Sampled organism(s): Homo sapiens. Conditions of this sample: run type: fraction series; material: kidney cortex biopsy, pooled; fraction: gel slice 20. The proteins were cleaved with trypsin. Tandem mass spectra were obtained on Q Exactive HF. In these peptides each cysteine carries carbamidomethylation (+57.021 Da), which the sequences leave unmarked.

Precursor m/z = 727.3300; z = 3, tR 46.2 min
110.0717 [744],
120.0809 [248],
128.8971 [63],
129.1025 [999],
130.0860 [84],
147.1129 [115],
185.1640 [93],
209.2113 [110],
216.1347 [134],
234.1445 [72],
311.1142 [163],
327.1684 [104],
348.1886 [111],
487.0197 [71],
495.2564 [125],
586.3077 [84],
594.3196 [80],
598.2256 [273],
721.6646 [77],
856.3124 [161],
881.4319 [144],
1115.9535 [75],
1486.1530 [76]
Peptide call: (+42.01)-MHSEAEESKEVATDVFNSK
Confidence in the match: very high, 99%
PTMs: acetylation on the N-terminus; Calculated monoisotopic mass: 2178.9739 Da; Error: -2.6 ppm; Cleavages seen: 9 of 18; Protein: Tumor necrosis factor alpha-induced protein 8 (TNFAIP8, O95379); Observed mass: 2178.968 Da
Annotation: 129.1025 -> y1-H2O | 110.0717 -> immonium H | 598.2256 -> b5 | 120.0809 -> immonium F | 311.1142 -> b2 | 856.3124 -> b7 | 881.4319 -> y8 | 216.1347 -> y2-H2O | 495.2564 -> y4 | 147.1129 -> y1 | 348.1886 -> y3 | 130.0860 -> y1-NH3 | 594.3196 -> y5 | 721.6646 -> prec-NH3+++ | 234.1445 -> y2